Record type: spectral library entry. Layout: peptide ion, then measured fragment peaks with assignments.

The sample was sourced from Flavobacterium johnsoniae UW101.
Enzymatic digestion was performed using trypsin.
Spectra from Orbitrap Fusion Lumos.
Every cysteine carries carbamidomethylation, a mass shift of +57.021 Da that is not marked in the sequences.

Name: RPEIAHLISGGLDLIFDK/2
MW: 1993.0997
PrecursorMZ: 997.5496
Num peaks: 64
229.117 42 internal-LD
234.144 58
244.127 49 y2-H2O
254.160 55 b2
262.138 253 y2
286.139 63 internal-GLD
311.170 48
324.226 47
339.164 273
342.201 49 internal-LDL
343.159 46 internal-GGLD
352.693 190
357.174 143
383.201 61 b3
409.206 354 y3
409.235 229
412.180 65
428.247 41
430.191 141
445.238 198
452.248 115
465.778 82
471.262 44
492.226 44
500.288 81 b9-H2O++
509.294 74 b9++
515.282 44
522.291 80 y4
525.263 51
528.798 48 b10-H2O++
537.801 52 b10++
543.275 62
566.314 137 b11++
583.341 53
608.857 59
622.858 42 b12++
635.375 66 y5
671.364 89 b13-H2O++
671.859 91 b13-NH3++
680.368 999 b13++
704.378 234 b6
712.385 47
736.909 126 b14++
768.458 101
769.457 107
789.468 76 a7
817.461 205 b7
902.549 154 a8
930.545 260 b8
1017.573 47 b9
1064.551 62 y10
1131.621 49 b11
1216.708 62
1217.713 65
1245.701 41
1287.737 53
1342.707 141 b13-NH3
1359.724 477 b13
1472.808 66 b14
1473.810 79 b14 13C
1523.914 42
1540.880 62
1557.896 151 a15
1585.893 66 b15
Confidence in the match: 99%

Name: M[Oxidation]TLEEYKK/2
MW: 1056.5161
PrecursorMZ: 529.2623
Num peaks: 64
102.054 71 immonium E
112.075 75
129.065 98
129.097 67
129.101 999 y1-H2O
130.085 230 y1-NH3
136.074 161 immonium Y
147.112 559 y1
157.096 177
169.132 140
185.091 77 b2-CH4SO
197.127 241
221.094 285 a2
225.122 83 internal-LE-H2O
233.092 60
235.142 67
242.186 61
243.133 68 internal-LE
249.089 436 b2
257.195 77 y2-H2O
259.091 68 internal-EE
263.137 60
263.595 63
275.206 351 y2
292.164 286 internal-YK
326.169 104
354.163 69 internal-LEE-H2O
362.172 140 b3
372.174 105 internal-LEE
375.776 66
403.713 63
422.154 97 internal-EEY
438.269 318 y3
438.732 65
446.741 274 y7-H2O++
449.395 65
451.733 102
452.718 88
460.195 68
460.737 87
465.729 139
474.734 142
479.750 62
483.206 114
488.259 109
489.253 61
491.215 98 b4
496.779 84
497.265 254 precursor-CH4SO++
520.258 240 precursor-H2O++
545.769 64
549.300 85 y4-H2O
567.310 346 y4
606.219 74
639.147 63
678.339 160 y5-H2O
696.352 914 y5
711.179 65
809.435 943 y6
844.372 89
892.469 92 y7-H2O
902.459 83
910.483 326 y7
920.467 441
Confidence in the match: 99%

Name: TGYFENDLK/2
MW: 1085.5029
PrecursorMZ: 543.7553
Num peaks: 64
110.070 170
120.080 353 immonium F
127.086 146
129.101 383 y1-H2O
130.085 190 y1-NH3
131.081 94 a2
136.069 58
136.075 999 immonium Y
143.117 124
147.112 326 y1
155.080 87
157.132 117
159.075 202 b2
171.112 62
175.118 227
183.112 74
185.091 80
185.128 107
186.123 116
187.070 78
193.096 85
201.122 98
215.138 70
227.102 66
229.118 93
230.112 56
240.133 66
246.180 97
247.118 79
258.143 70
260.195 97 y2
261.125 66
277.117 110
283.142 136
299.134 185
322.139 94 b3
332.161 119
370.207 117
373.206 231
383.190 98 y6++
393.727 58
398.201 116
449.212 56
457.273 65
489.266 82 y4
506.185 103 internal-FEND
517.267 59
526.293 65
565.306 226
574.327 133
581.301 106
618.307 259 y5
690.363 152
746.376 223
747.369 67 y6-H2O
765.373 397 y6
859.458 111
900.411 70
903.462 56
904.448 246
928.437 139 y7
974.484 110
975.485 140
985.456 103 y8
Confidence in the match: 99%